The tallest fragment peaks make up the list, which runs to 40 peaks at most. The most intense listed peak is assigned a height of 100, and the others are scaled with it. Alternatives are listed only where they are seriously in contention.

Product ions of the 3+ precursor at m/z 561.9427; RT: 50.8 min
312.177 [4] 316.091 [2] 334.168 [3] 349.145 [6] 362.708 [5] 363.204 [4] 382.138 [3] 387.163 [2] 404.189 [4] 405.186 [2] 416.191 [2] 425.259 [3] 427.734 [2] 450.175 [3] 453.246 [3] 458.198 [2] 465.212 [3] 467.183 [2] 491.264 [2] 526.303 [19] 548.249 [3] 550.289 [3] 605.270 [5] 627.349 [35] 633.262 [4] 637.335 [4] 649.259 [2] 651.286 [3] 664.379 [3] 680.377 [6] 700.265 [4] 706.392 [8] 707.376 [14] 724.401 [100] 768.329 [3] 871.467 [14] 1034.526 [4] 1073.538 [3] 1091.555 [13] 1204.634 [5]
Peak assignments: 312.18 [y(2)], 425.26 [y(3)], 526.30 [y(4)], 627.35 [y(5)], 724.40 [y(6)], 362.71 [y(6)^2], 871.47 [y(7)], 1034.53 [y(8)], 1091.56 [y(9)], 1204.63 [y(10)], 349.15 [b(3)], 706.39 [y(6)-18], 707.38 [y(6)-17], 1073.54 [y(9)-18], 633.26 [b(6)-17], 416.19 [int NMLG], 465.21 [int MLGY], 550.29 [int PTTIH]
Rank 1: FSNMLGYFPTTIHR
Match confidence: 0.99
Modifications: none
Chemical formula: C78H114N20O20S
Cleavages seen: 10 of 13
Order taken from the database: F1-N3, H13-R14

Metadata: Experimental condition: organism: Macaca fascicularis; material: sperm. Proteins were proteolysed with trypsin. Spectrometer: timsTOF Pro.